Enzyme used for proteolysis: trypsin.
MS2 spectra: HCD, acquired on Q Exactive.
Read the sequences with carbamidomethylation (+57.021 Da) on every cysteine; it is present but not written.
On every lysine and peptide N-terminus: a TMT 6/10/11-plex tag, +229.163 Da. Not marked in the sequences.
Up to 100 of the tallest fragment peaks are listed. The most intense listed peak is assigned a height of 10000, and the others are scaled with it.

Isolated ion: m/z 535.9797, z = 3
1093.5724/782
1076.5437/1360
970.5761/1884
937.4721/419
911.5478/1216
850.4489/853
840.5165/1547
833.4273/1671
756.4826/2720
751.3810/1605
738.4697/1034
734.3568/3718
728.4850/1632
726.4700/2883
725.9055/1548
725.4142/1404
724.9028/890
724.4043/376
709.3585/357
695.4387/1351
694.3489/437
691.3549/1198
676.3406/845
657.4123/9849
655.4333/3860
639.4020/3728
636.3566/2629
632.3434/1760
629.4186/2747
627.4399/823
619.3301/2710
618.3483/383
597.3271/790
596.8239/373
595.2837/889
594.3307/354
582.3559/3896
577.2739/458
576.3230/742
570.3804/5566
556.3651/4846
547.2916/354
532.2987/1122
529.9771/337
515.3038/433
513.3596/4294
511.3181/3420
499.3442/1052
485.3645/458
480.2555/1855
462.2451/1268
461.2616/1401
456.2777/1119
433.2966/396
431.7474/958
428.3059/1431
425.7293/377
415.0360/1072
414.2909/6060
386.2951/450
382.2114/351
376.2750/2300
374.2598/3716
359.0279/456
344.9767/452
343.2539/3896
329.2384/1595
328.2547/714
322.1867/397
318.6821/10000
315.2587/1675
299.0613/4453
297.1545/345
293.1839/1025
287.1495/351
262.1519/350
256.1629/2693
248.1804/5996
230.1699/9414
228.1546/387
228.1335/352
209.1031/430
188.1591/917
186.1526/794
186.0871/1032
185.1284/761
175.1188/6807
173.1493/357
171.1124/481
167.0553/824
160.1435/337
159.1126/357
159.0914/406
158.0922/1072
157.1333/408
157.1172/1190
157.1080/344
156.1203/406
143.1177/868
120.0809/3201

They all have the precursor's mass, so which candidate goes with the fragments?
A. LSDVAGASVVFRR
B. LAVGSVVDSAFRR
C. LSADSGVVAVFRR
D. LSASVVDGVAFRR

B, sequence LAVGSVVDSAFRR.

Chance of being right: 99%
Fragment assignments: 120.0809: F immonium; 143.1177: internal AV-CO; 157.1080: y1-H2O; 158.0922: y1-NH3; 171.1124: internal AV; 175.1188: y1; 228.1335: internal AVG; 230.1699: intact tag; 315.2587: a1; 318.6821: y5++; 343.2539: b1; 386.2951: a2; 414.2909: b2; 425.7293: y7++; 461.2616: y3-NH3; 462.2451: internal SAFR; 485.3645: a3; 513.3596: b3; 529.9771: precursor-H2O+++; 532.2987: y4-NH3; 547.2916: y10++; 570.3804: b4; 596.8239: y11++; 618.3483: y5-H2O; 619.3301: y5-NH3; 629.4186: a5; 632.3434: y12++; 636.3566: y5; 639.4020: b5-H2O; 657.4123: b5; 728.4850: a6; 734.3568: y6-NH3; 738.4697: b6-H2O; 751.3810: y6; 756.4826: b6; 833.4273: y7-NH3; 850.4489: y7; 970.5761: b8; 1076.5437: y10-NH3; 1093.5724: y10